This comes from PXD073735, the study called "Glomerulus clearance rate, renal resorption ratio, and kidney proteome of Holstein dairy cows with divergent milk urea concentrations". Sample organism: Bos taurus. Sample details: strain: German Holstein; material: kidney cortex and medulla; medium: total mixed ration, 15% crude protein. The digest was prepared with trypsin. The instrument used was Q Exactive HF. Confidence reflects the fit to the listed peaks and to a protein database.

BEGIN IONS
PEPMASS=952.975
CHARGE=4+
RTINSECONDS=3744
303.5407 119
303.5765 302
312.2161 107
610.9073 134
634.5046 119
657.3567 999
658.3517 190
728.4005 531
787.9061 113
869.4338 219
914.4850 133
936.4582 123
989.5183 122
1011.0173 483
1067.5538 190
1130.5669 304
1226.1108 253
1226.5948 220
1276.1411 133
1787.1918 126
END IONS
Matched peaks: 657.3567 -> y6; 728.4005 -> y7; 914.4850 -> y9; 1130.5669 -> y11; 869.4338 -> b15++; 1011.0173 -> b18++; 1067.5538 -> b19++; 1226.1108 -> b22++
Ranking:
#1 GQQLVM(+15.99)M(+15.99)PNKHNVEVLGILSDDVETDSVAPGENLK: possible
Measured neutral mass: 3807.871 Da